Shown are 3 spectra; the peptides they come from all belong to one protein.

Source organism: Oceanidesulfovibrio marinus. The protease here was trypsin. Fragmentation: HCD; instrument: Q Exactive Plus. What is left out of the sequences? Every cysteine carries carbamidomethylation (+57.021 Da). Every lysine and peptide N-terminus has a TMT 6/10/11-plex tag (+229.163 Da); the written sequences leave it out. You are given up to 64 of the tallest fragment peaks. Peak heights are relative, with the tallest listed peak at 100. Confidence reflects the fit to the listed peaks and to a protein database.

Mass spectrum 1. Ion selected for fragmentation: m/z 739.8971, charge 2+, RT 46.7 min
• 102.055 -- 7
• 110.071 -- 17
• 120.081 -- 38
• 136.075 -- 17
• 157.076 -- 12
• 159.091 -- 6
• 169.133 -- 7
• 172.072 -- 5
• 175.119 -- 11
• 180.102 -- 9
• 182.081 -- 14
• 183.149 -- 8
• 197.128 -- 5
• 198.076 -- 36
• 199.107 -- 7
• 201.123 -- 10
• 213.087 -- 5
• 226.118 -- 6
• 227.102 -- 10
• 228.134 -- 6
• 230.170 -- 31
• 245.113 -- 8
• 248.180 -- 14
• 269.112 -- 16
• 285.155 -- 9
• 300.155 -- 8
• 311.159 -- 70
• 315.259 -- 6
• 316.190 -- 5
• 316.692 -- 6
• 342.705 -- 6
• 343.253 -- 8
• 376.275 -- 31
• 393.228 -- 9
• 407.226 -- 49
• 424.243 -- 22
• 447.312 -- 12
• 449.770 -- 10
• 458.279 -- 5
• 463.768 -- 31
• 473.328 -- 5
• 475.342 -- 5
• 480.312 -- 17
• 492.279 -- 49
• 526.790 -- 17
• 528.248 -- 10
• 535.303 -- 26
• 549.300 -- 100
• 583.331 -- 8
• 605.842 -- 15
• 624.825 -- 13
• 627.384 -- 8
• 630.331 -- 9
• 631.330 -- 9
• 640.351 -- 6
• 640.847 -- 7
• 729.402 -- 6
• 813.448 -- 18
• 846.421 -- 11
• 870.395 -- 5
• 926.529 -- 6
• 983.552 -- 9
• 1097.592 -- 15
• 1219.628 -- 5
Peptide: LHFGELGNISY (confident)
Labelled peaks: {"b8^2": 549.300, "b5^2": 407.226, "b7^2": 492.279, "imm(F)": 120.081, "tag ion": 230.170, "b6^2": 463.768, "b5": 813.448, "imm(H)": 110.071, "b2": 480.312, "imm(Y)": 136.075, "y2": 269.112, "b8": 1097.592, "b9^2": 605.842, "y1": 182.081, "int. IS": 201.123, "int. LGN": 285.155, "b7": 983.552, "b1": 343.253, "int. GEL": 300.155, "b3": 627.384, "b10-NH3^2": 640.847, "imm(E)": 102.055, "b6": 926.529, "int. NI": 228.134, "b10-H2O^2": 640.351, "a1": 315.259, "int. GN": 172.072}

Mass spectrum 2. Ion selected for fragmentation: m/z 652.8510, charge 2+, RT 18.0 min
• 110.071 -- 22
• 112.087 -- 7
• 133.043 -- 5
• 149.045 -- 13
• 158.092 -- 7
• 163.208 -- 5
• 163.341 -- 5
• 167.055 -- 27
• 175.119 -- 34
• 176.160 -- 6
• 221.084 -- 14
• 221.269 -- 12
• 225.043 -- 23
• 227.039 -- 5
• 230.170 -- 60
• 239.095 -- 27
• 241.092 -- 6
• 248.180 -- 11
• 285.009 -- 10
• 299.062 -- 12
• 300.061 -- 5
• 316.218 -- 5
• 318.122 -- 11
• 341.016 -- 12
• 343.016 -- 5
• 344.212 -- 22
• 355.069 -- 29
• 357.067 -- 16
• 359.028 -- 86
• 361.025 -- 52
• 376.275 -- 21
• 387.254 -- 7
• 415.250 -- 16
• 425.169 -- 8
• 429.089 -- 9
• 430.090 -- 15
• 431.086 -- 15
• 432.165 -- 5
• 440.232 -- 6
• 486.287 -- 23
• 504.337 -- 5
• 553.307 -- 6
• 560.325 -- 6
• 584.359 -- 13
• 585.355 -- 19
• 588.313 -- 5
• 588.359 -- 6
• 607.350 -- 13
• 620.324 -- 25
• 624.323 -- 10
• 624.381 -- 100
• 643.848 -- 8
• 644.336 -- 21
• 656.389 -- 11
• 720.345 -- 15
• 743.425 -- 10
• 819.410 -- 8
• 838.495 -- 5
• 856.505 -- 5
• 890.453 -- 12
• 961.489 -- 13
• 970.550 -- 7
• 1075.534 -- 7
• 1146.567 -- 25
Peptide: NAAVASLNCR (confident)
Labelled peaks: {"tag ion": 230.170, "y1": 175.119, "b3": 486.287, "b1": 344.212, "precursor-NH3^2": 644.336, "b4": 585.355, "b2": 415.250, "y6": 720.345, "y9": 961.489, "y8": 890.453, "y2-NH3": 318.122, "b5": 656.389, "b6": 743.425, "y7": 819.410, "precursor-H2O^2": 643.848, "y1-NH3": 158.092, "a2": 387.254, "imm(R-NH3)": 112.087, "b8": 970.550, "a1": 316.218, "b7": 856.505, "y3-NH3": 432.165, "b7-H2O": 838.495, "imm(C(cam))": 133.043}

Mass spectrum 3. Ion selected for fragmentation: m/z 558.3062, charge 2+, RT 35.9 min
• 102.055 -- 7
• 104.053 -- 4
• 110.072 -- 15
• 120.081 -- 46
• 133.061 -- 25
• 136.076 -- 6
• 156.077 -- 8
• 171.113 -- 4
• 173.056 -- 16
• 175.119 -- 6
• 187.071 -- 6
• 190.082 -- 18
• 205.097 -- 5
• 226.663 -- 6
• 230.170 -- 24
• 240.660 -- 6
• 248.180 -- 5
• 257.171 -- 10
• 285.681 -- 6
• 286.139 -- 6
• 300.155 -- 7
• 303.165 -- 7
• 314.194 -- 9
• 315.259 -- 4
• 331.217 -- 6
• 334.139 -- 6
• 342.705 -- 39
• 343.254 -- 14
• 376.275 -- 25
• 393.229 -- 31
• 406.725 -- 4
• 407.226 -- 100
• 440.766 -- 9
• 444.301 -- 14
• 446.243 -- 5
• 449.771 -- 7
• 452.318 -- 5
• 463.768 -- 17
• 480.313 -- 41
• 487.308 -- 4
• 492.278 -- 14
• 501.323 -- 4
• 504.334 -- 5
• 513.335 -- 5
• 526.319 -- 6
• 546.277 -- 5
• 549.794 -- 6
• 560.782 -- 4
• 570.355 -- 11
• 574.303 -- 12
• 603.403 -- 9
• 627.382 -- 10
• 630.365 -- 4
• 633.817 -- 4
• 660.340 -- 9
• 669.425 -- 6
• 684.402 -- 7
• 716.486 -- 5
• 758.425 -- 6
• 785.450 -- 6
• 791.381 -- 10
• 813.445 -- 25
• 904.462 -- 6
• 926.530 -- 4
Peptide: LHFGELGN (confident)
Labelled peaks: {"b5^2": 407.226, "imm(F)": 120.081, "b2": 480.313, "b4^2": 342.705, "b5": 813.445, "y1": 133.061, "tag ion": 230.170, "y2": 190.082, "b6^2": 463.768, "y2-NH3": 173.056, "imm(H)": 110.072, "b1": 343.254, "b7^2": 492.278, "b3": 627.382, "b4": 684.402, "y3": 303.165, "int. GEL": 300.155, "imm(E)": 102.055, "a5": 785.450, "int. FGE": 334.139, "y3-NH3": 286.139, "precursor-NH3^2": 549.794, "int. GE": 187.071, "a2": 452.318, "int. FG": 205.097, "b6": 926.530, "a1": 315.259, "int. LG": 171.113}

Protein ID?
4Fe-4S ferredoxin (DQK91_18085, A0A6P1ZBW3).

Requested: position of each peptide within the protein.
LHFGELGN (47-54), LHFGELGNISY (47-57), NAAVASLNCR (249-258).

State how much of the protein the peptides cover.
21 of the 377 residues, or 6%.